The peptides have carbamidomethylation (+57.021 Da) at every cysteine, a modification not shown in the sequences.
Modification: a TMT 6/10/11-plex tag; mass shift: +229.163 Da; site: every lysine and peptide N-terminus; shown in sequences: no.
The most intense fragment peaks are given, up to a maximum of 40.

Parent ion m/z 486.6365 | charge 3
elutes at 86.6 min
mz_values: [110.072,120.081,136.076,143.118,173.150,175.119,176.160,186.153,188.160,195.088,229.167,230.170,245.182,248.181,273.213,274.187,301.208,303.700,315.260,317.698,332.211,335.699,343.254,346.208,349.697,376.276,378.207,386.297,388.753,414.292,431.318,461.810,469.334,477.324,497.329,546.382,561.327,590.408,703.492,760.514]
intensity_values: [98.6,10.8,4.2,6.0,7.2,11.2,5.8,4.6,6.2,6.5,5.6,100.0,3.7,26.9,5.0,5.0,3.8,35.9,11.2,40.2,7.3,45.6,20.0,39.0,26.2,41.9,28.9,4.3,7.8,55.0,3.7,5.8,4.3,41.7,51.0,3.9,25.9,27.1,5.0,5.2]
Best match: LAM[+15.9949]HGLLTK (99%)
Modifications: oxidation on M3
Error: +2.4 ppm
Bonds covered: 8 of 8
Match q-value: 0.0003
Residues the ladder does not order: none
Fragment annotation: 110.072 immonium H, 195.088 HG internal, 230.170 tag ion, 315.260 a1, 343.254 b1, 349.697 b4++, 376.276 y1, 378.207 b5++, 386.297 a2, 414.292 b2, 477.324 y2, 497.329 b3-CH4SO, 561.327 b3, 590.408 y3, 703.492 y4, 760.514 y5

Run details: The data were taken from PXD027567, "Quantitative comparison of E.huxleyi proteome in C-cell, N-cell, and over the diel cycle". Organism of origin: Emiliania huxleyi. For digestion, trypsin was used. Measured on Q Exactive HF (HCD).